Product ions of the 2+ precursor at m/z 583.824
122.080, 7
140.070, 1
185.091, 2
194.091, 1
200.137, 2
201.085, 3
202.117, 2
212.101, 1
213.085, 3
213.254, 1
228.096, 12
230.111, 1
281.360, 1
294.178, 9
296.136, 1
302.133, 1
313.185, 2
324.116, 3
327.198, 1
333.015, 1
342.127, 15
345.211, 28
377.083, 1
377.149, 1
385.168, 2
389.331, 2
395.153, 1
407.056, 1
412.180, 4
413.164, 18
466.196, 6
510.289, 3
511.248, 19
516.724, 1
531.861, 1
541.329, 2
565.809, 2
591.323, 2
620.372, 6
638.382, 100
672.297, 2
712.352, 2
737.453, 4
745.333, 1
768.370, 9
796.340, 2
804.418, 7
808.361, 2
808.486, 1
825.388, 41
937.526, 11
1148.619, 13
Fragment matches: 345.211 (y3) | 541.329 (y5) | 638.382 (y6) | 737.453 (y7) | 808.486 (y8) | 937.526 (y9) | 230.111 (b2) | 327.198 (y3-H2O) | 620.372 (y6-H2O) | 212.101 (b2-H2O) | 213.085 (b2-NH3) | 342.127 (b3-NH3) | 412.180 (b4-H2O) | 413.164 (b4-NH3) | 511.248 (b5-H2O) | 804.418 (b8-H2O) | 202.117 (a2) | 201.085 (int EA) | 294.178 (int VPP) | 302.133 (int TEA)
Possible sequences: {"QTEAVPPVPTK": "99%"}
Modifications: none
Calculated monoisotopic mass: 1165.6343 Da
Precursor neutral mass: 1165.633 Da

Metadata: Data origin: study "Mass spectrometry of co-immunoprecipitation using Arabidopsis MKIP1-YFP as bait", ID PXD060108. Sample source (organism): Arabidopsis thaliana. Sample details: strain: Col-0; extract: anti-YFP co-immunoprecipitate. The protein sample was treated with trypsin for digestion. The measurements were made on Q Exactive. Where isotope peaks gave a fragment's charge, it was converted to its singly charged m/z.